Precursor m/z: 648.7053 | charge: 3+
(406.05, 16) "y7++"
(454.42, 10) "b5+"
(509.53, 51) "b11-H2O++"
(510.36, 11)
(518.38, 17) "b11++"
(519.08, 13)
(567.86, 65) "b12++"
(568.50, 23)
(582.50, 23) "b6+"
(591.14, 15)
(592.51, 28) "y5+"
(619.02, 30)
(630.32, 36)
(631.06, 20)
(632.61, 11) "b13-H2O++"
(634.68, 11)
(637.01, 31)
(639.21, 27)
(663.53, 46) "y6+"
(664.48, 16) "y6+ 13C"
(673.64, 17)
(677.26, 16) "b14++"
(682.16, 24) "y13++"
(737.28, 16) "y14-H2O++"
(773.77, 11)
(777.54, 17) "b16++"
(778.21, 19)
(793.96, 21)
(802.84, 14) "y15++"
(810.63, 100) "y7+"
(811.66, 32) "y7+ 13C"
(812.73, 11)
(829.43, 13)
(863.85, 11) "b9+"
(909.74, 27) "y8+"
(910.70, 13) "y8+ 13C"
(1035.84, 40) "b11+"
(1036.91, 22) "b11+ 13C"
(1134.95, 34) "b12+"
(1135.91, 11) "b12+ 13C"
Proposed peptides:
1. VGLALQPIATAVFANSPFK, high, 90%
Modified residues: none; Calculated mass: 1943.0880 Da; Mass error: +3.1 ppm; Backbone bonds with an ion: 9 of 18; Order not shown by the fragments: V1-A4, P7-A9, T10-A11, N15-S16, P17-K19

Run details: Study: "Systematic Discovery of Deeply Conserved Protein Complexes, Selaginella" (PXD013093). The biological material was derived from Selaginella moellendorffii. Conditions of this sample: run type: fraction series; material: green tissue; extract: native protein extract, size exclusion chromatography; fraction: SEC fraction 20. The protease used was trypsin. Tandem mass spectra were obtained on Orbitrap Fusion Lumos. MS2 resolution: low (0.5 m/z tolerance).